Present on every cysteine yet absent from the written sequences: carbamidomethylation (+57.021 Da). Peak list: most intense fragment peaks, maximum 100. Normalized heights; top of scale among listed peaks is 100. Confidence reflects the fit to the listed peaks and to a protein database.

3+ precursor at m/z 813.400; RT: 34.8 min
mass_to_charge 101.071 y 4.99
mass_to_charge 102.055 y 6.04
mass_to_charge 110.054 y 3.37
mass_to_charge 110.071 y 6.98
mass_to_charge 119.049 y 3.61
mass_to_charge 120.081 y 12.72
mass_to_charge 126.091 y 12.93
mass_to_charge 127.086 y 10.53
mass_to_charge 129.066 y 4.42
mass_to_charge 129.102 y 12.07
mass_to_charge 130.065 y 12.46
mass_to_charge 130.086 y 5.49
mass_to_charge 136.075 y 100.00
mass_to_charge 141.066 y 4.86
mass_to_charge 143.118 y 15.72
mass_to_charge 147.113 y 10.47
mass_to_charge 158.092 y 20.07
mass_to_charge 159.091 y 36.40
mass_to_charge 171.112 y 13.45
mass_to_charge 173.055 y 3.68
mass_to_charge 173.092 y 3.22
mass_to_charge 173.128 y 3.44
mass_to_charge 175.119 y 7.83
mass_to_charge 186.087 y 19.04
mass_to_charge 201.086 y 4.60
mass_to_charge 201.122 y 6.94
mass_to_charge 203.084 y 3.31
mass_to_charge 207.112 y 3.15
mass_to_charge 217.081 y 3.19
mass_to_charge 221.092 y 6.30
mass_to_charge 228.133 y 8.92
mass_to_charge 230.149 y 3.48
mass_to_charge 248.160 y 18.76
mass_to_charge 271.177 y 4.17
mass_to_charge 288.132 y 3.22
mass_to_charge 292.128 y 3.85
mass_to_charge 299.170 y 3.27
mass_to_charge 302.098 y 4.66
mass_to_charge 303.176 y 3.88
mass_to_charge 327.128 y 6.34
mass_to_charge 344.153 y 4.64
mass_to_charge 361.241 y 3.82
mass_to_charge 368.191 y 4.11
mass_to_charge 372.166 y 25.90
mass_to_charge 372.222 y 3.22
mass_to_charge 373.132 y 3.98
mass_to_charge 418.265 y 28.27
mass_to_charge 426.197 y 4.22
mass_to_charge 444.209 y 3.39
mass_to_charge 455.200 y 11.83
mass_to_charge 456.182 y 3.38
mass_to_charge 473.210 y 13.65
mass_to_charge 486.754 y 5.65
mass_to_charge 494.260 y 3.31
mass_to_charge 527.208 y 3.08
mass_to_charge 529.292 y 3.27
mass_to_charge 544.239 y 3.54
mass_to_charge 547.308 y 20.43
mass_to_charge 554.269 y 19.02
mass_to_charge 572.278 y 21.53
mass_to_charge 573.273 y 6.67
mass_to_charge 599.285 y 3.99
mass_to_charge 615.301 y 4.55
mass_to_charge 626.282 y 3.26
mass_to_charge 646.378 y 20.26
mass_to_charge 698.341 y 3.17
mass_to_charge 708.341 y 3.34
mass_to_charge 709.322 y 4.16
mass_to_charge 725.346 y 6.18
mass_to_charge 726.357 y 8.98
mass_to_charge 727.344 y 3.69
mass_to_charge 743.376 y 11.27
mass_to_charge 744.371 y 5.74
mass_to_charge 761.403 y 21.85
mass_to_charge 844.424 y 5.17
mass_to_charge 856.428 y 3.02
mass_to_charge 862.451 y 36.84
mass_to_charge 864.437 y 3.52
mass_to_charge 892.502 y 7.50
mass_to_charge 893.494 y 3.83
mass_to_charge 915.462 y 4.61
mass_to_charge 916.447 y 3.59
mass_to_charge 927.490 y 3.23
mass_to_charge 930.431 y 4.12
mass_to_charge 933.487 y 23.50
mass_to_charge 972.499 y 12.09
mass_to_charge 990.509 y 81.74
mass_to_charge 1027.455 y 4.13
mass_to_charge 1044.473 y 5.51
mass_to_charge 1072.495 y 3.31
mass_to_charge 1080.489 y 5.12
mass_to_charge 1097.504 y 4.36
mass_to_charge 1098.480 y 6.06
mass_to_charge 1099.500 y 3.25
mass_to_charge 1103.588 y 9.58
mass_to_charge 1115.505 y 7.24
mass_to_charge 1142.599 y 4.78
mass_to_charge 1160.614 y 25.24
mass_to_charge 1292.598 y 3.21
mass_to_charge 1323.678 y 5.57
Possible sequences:
1. NAWTVK(carb)GDEAYGLGATDVEGLTK (prob. 90%)
Modifications: carbamylation on K6; Formula: C106H164N28O38; Intensity explained: 79%; Bond coverage: 19 of 22; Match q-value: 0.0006; From protein: Possible binding-protein-dependent transport lipoprotein (SCO7399, Q9L178); Location: 234-256; Taxon: Streptomyces coelicolor; Neutral mass: 2437.178 Da; Order not shown by the fragments: N1-A2, G7-E9
Annotation: 101.071 -> internal-GA-CO, 102.055 -> imm(E), 129.066 -> internal-GA, 129.102 -> y1-H2O, 130.086 -> y1-NH3, 136.075 -> imm(Y), 143.118 -> internal-GL-CO, 147.113 -> y1, 158.092 -> a2, 159.091 -> imm(W), 171.112 -> internal-GL, 173.055 -> internal-GD, 173.092 -> internal-AT, 186.087 -> b2, 201.086 -> internal-EA, 201.122 -> y4-NH3^2, 217.081 -> internal-TD, 221.092 -> internal-YG, 228.133 -> internal-GLG, 230.149 -> y2-H2O, 248.160 -> y2, 271.177 -> internal-VK(carb), 288.132 -> internal-WT, 292.128 -> internal-AYG, 299.170 -> internal-GLGA, 302.098 -> internal-GDE, 344.153 -> internal-K(carb)GD, 361.241 -> y3, 372.166 -> b3, 372.222 -> internal-TVK(carb), 373.132 -> internal-GDEA, 418.265 -> y4, 455.200 -> b4-H2O, 456.182 -> b4-NH3, 473.210 -> b4, 486.754 -> y10-H2O^2, 529.292 -> y5-H2O, 547.308 -> y5, 554.269 -> b5-H2O, 572.278 -> b5, 646.378 -> y6, 726.357 -> b6-NH3, 743.376 -> b6, 744.371 -> y7-NH3, 761.403 -> y7, 862.451 -> y8, 933.487 -> y9, 972.499 -> y10-H2O, 990.509 -> y10, 1027.455 -> b9-NH3, 1044.473 -> b9, 1097.504 -> b10-H2O, 1098.480 -> b10-NH3, 1103.588 -> y11, 1115.505 -> b10, 1142.599 -> y12-H2O, 1160.614 -> y12, 1323.678 -> y13

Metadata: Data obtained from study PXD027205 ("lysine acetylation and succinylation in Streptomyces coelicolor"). The sample is from Streptomyces coelicolor. Conditions of this sample: strain: M145; material: mycelium cells; medium: TSB with 50 mM glucose; time: log phase, 2 days. Proteins were subjected to digestion with trypsin. Which instrument and fragmentation? Q Exactive HF-X and HCD.